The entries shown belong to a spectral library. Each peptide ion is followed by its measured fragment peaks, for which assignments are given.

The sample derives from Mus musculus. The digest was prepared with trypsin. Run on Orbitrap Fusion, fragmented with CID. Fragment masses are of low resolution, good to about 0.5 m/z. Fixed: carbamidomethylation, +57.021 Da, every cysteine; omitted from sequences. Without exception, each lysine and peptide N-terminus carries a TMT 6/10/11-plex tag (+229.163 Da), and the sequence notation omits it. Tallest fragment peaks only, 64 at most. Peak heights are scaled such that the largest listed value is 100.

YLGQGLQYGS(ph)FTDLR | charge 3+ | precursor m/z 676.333
288.24 22 y2
374.78 15
403.16 28 y3
404.38 11
422.82 9
431.43 56 b6 2+
486.57 7
495.42 28 b7 2+
496.69 6
504.25 21 y4
505.11 8 y4 iso1
506.00 13
510.97 17
519.74 34 y8 2+
520.43 13
525.79 7
574.97 16
577.14 100 b8 2+
583.63 20 y9 2+
584.41 13
605.15 17
605.88 18
632.49 7
638.32 10
639.18 9
640.04 20 b10-H3PO4 2+
644.15 71 precursor-H3PO4 3+
651.59 13
655.68 7
664.90 24
669.25 6 y11 2+
691.52 21 b4
713.16 14
714.03 23
748.45 45 b5
749.54 24 b5 iso1
750.63 6
766.72 6
777.38 11 y7-H3PO4
778.64 9
804.13 15 b12-H2O 2+
813.29 56 b12 2+
814.87 7
818.31 11 y6
819.54 7
822.32 17
861.72 47 b13-H2O 2+ or b6
862.55 12
870.73 16 b13 2+
875.38 34 y7
876.42 16 y7 iso1
918.59 7
926.93 24 b14 2+
927.71 26
940.46 12 y8-H3PO4
941.51 14
989.59 39 b7
990.63 26 b7 iso1
991.42 8
992.13 6
1038.36 27 y8
1039.45 26
1149.38 15
1150.56 11
ID confidence: probable
Not ruled out: YLGQGLQYGSFT(ph)DLR [outside chance]